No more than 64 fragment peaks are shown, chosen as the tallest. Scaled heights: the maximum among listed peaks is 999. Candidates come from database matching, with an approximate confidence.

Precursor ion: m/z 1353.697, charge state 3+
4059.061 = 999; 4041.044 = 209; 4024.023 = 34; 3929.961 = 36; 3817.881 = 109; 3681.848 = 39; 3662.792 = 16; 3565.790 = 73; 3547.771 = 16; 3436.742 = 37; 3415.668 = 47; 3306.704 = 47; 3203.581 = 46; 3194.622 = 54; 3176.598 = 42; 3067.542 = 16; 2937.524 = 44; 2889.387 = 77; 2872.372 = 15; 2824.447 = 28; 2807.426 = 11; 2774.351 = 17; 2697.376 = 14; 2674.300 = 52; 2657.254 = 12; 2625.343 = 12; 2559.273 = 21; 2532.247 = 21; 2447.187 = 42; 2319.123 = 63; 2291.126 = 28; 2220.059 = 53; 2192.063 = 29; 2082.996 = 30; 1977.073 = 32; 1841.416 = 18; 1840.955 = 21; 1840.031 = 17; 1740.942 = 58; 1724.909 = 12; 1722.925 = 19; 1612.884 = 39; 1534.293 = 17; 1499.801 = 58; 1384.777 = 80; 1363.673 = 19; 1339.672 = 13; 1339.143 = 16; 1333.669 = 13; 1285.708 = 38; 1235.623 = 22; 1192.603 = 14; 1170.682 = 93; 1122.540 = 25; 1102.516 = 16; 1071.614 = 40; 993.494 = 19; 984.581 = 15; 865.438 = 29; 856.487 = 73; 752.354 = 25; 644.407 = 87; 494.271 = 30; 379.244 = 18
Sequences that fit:
  KLHDEEIQELQAQIQEQHVQIDVDVSKPDLTAALR, carrying a sodium ion in place of a proton (+21.982 Da) at an undetermined site (confidence 90%)
Protein match: Vimentin (Vim, P31000); Residues: 236-270; Taxon: Rattus norvegicus; Measured neutral mass: 4058.069 Da
Interpreted peaks:
| m/z | ion |
|---|---|
| 4059.06 | precursor |
| 3817.88 | y33 |
| 1170.68 | y11 |
| 644.41 | y6 |
| 1384.78 | y13 |
| 2889.39 | b24 |
| 3565.79 | y31 |
| 856.49 | y8 |
| 2319.12 | b19 |
| 1499.80 | y14 |
| 1740.94 | y16 |
| 3194.62 | y28 |
| 2220.06 | b18 |
| 3415.67 | b29 |
| 3203.58 | b27 |
| 2937.52 | y26 |
| 2447.19 | b20 |
| 3176.60 | y28-H2O |
| 1071.61 | y10 |
| 1612.88 | y15 |
| 1285.71 | y12 |
| 3436.74 | y30 |
| 1977.07 | y18 |
| 2083.00 | b17 |
| 494.27 | b4 |
| 865.44 | b7 |
| 2192.06 | a18 |
| 2824.45 | y25 |
| 2291.13 | a19 |
| 752.35 | b6 |
| 1122.54 | b9 |
| 1235.62 | b10 |
| 993.49 | b8 |
| 1363.67 | b11 |
| 1722.93 | y16-H2O |
| 379.24 | b3 |
| 2774.35 | b23 |
| 3547.77 | y31-H2O |
| 3662.79 | y32-H2O |
| 2872.37 | b24-NH3 |
| 984.58 | y9 |
| 1192.60 | y21 2+ |
| 2625.34 | y23 |
| 2807.43 | y25-NH3 |

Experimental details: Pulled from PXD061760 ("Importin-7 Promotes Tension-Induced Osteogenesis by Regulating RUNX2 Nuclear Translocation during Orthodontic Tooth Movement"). Species sampled: Rattus norvegicus. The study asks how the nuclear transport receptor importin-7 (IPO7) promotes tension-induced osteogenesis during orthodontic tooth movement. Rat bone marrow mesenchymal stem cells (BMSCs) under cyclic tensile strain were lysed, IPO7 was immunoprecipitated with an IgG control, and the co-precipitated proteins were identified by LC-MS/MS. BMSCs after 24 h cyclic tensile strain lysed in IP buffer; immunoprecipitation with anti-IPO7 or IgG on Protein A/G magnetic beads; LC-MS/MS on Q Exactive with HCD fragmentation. Experimental condition: material: bone marrow mesenchymal stem cells (lysate); pull-down: anti-IPO7 antibody; extract: immunoprecipitate. enzyme=trypsin. For these measurements the instrument was Q Exactive. Note that fragments of known charge are reported as if singly charged.